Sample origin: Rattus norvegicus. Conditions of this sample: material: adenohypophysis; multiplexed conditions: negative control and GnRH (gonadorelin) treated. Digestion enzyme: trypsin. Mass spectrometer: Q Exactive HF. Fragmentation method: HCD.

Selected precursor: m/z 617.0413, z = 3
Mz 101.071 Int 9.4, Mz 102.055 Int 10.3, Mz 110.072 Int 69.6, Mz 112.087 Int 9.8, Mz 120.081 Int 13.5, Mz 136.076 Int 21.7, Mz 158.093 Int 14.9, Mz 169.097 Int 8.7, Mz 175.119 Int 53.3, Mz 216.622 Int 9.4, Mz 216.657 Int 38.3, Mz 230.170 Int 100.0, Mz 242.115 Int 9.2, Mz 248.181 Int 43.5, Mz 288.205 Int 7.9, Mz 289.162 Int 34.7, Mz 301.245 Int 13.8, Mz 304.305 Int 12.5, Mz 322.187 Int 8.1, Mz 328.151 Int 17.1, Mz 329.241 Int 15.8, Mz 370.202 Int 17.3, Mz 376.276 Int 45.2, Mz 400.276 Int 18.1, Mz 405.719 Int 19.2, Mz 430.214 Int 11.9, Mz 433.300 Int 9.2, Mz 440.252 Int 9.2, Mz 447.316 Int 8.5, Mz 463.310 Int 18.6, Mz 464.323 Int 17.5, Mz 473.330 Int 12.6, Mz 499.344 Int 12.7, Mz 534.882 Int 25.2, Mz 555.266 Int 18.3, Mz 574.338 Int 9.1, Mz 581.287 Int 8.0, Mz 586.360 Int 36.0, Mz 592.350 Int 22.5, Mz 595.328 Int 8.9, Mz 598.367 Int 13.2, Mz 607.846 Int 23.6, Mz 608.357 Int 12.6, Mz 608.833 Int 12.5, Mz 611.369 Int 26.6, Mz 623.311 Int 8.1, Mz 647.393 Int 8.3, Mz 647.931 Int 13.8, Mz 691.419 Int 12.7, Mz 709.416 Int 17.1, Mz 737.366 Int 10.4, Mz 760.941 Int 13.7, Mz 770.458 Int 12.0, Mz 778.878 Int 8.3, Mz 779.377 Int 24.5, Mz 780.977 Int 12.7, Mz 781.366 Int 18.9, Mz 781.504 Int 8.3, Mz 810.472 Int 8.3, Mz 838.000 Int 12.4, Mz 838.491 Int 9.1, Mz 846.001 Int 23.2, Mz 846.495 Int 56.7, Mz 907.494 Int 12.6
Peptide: [+229.1629]-VAVLVK[+229.1629]PEHENR
How sure: firm
Chemical formula: C77[13C]8H143N21[15N]2O22
Theoretical neutral mass: 1848.0987 Da
Mass error: +1.8 ppm
Matched intensity: 40%
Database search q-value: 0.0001
Observed mass: 1848.102 Da
Peak labels: [(102.055, "imm(E)"), (110.072, "imm(H)"), (112.087, "imm(R-17)"), (158.093, "y1-17"), (175.119, "y1"), (230.170, "intact tag"), (289.162, "y2"), (301.245, "a1"), (329.241, "b1"), (400.276, "b2"), (499.344, "b3"), (534.882, "b6^2"), (555.266, "y4"), (611.369, "precursor-17^3"), (647.931, "b8^2"), (760.941, "y11^2"), (780.977, "b10^2"), (781.366, "y6"), (838.000, "b11^2")]